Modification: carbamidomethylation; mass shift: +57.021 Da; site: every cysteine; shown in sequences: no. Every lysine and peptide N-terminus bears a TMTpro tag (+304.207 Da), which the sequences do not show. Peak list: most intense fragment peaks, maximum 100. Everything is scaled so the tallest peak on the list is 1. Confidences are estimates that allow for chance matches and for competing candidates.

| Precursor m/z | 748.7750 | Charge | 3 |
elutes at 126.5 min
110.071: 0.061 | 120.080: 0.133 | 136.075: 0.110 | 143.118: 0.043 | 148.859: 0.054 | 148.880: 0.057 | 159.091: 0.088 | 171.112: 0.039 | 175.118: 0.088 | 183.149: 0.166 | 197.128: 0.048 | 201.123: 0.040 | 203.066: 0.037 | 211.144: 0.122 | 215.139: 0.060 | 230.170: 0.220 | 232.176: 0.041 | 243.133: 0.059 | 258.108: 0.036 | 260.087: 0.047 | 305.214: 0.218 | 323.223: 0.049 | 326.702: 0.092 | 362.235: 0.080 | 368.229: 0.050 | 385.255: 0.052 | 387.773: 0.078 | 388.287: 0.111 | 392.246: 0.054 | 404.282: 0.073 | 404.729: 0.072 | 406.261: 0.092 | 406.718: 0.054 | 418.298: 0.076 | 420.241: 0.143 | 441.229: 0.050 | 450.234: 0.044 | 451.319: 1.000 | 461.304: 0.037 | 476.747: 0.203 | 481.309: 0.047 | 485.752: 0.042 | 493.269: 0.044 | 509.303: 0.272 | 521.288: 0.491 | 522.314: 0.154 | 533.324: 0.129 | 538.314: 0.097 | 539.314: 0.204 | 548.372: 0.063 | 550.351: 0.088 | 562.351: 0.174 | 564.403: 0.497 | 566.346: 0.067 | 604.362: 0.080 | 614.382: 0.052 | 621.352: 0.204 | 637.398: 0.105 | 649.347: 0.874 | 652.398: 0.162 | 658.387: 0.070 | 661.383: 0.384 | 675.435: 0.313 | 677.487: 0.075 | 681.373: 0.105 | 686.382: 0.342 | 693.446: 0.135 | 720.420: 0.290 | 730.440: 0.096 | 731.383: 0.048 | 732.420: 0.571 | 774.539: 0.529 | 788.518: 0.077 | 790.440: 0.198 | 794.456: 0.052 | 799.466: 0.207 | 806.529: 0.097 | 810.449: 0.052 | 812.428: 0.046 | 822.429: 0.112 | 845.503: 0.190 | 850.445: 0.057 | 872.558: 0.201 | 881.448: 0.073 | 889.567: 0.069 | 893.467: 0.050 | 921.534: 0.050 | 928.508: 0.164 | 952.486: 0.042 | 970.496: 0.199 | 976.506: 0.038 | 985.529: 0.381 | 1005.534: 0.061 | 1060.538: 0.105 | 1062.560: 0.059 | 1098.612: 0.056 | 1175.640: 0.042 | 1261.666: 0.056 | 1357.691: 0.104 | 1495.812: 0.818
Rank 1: SFFIEGISDGIPLLK (very high, 99%)
PTMs: only the fixed ones; Theoretical neutral mass: 2243.3063 Da; Error: -1.4 ppm; Share of listed intensity explained: 28%; Cleavages seen: 12 of 14; Protein's organism: Mus musculus; Order taken from the database: S8-G10
Fragment assignments:
F immonium 120.080
internal SDG 260.087
tag ion 305.214
y4^2+ 387.773
b1 392.246
y1 451.319
b2 539.314
y2 564.403
a3 658.387
y3 677.487
b3 686.382
y4 774.539
b4 799.466
b5 928.508
b6 985.529
b7 1098.612
b10 1357.691
Probably mixed in: DLQAICGLSCDELSSMVLELK (4+, m/z 748.14): b2 533.324, b3 661.383, y3 693.446, b4 732.420, y4 806.529, b5 845.503, b6 1005.534, b7 1062.560, b8 1175.640

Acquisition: The sample was prepared from Mus musculus. Experimental condition: material: chondrocytes; extract: total protein (unenriched); fraction: 05. Enzymatic digestion was performed using trypsin. For these measurements the instrument was Orbitrap Fusion Lumos.